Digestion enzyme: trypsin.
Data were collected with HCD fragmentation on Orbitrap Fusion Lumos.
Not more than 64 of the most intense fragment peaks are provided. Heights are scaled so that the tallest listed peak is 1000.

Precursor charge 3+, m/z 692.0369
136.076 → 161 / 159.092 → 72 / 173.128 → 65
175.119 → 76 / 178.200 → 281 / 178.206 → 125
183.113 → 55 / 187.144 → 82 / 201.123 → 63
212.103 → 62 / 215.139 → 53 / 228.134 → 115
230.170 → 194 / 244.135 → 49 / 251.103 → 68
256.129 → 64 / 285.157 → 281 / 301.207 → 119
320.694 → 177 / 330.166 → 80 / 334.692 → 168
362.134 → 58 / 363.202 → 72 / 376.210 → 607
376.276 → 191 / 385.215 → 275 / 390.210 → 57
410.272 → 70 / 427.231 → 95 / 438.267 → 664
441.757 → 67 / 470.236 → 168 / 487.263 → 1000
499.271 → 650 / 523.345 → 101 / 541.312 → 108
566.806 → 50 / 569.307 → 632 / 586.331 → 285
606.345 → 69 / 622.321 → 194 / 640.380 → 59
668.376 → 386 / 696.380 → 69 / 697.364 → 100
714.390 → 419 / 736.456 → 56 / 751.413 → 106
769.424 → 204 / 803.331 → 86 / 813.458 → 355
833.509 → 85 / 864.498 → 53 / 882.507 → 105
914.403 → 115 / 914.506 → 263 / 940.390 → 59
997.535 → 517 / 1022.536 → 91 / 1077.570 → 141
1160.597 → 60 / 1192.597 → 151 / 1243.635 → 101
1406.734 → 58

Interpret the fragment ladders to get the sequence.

Precursor neutral mass is 2073.089 Da (m/z 692.0369, charge state 3+).

For the y series, read from the C-terminus and start from water plus a proton (19.018):
y1 175.119: +156.101 = R
y? 390.210: +215.091 = a gap consistent with N + T, or Q + S
y? 487.263: +97.053 = P
y? 586.331: +99.068 = V
y? 714.390: +128.059 = Q
y? 813.458: +99.068 = V
y? 914.506: +101.048 = T
y? 1077.570: +163.064 = Y
y? 1192.597: +115.027 = D
y? 1406.734: +214.137 = a gap consistent with L/I + T
The last y ion falls 667.36 short of MH+, which corresponds to residues not identified by this step

Starting from a proton (1.007), the b series reads from the N-terminus:
b1 301.207: +300.200 = A with the terminal +229.16
b2 438.267: +137.060 = H
b3 569.307: +131.040 = M
b4 668.376: +99.069 = V
b5 769.424: +101.048 = T
b6 882.507: +113.083 = L/I
b7 997.535: +115.028 = D
b8 1160.597: +163.062 = Y

Result: [TMT6plex]-AHMVTLDYTVQVP(215.091 Da)R, incomplete where a mass is shown. L stands for leucine or isoleucine, which have the same mass.

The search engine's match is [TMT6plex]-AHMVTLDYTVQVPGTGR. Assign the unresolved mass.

GTG accounts for the 215.091 gap (calc. 215.091).
The whole peptide comes to 2073.088 Da, against 2073.089 measured.

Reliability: very high, 99%
Matched peaks: 136.076 -> imm Y, 173.128 -> internal-VT-CO, 175.119 -> y1, 183.113 -> internal-VT-H2O, 187.144 -> internal-TL-CO, 201.123 -> internal-VT, 215.139 -> internal-TL, 228.134 -> internal-VQ, 230.170 -> tag ion, 244.135 -> y5++, 256.129 -> internal-PGT, 285.157 -> b3++, 301.207 -> b1, 330.166 -> internal-TLD, 334.692 -> b4++, 376.210 -> b5-H2O++, 385.215 -> b5++, 390.210 -> y4, 410.272 -> a2, 438.267 -> b2, 441.757 -> b6++, 470.236 -> y5-NH3, 487.263 -> y5, 499.271 -> b7++, 541.312 -> a3, 569.307 -> b3, 586.331 -> y6, 622.321 -> b9-H2O++, 640.380 -> a4, 668.376 -> b4, 696.380 -> y7-H2O, 697.364 -> y7-NH3, 714.390 -> y7, 751.413 -> b5-H2O, 769.424 -> b5, 813.458 -> y8, 864.498 -> b6-H2O, 882.507 -> b6, 914.506 -> y9, 997.535 -> b7, 1077.570 -> y10, 1160.597 -> b8, 1192.597 -> y11, 1243.635 -> b9-H2O, 1406.734 -> y13